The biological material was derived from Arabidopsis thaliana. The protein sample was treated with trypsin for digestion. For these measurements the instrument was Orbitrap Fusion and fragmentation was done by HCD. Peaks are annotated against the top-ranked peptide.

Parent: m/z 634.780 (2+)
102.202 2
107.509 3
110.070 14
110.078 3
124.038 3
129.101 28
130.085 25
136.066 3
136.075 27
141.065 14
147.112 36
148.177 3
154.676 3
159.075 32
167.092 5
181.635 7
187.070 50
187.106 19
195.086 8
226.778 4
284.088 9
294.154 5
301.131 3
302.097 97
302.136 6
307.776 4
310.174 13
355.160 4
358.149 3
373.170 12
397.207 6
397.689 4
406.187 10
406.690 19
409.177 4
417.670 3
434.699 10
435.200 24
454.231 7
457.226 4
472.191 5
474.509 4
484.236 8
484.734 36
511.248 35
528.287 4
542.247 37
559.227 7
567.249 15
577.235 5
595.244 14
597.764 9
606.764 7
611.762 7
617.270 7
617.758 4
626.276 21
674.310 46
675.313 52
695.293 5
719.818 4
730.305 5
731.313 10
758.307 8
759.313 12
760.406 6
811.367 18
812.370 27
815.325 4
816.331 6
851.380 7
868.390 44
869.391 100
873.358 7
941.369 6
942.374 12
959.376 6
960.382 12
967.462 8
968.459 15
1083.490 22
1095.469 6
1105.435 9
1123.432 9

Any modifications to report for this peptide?
Modifications to report: none.

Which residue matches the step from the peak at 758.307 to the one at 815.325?
The spacing of 57.018 matches glycine (G), whose residue mass is 57.021.

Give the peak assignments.
110.070 = Imm-H; 129.101 = y1-H2O; 130.085 = y1-NH3; 136.075 = Imm-Y; 147.112 = y1; 159.075 = a2; 167.092 = internal-GH-CO; 187.070 = b2; 195.086 = internal-GH; 284.088 = b3-H2O; 294.154 = internal-VGH; 302.097 = b3; 310.174 = y2; 358.149 = internal-GHY; 397.207 = y3; 406.187 = y7++; 409.177 = internal-DVGH; 434.699 = y8++; 454.231 = y4; 484.236 = y9++; 511.248 = y5; 567.249 = a6; 577.235 = b6-H2O; 595.244 = b6; 674.310 = y6; 758.307 = b7; 811.367 = y7; 815.325 = b8; 868.390 = y8; 941.369 = b10-H2O; 959.376 = b10; 967.462 = y9

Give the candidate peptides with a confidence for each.
GEDVGHYGGSYK
Match confidence: 99%

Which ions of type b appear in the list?
b2, b3, b6, b7, b8 and b10.

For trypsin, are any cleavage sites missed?
No site was missed.

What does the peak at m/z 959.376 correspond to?
The identity of the m/z 959.376 peak is b10: the first 10 residues (GEDVGHYGGS), charge 1+.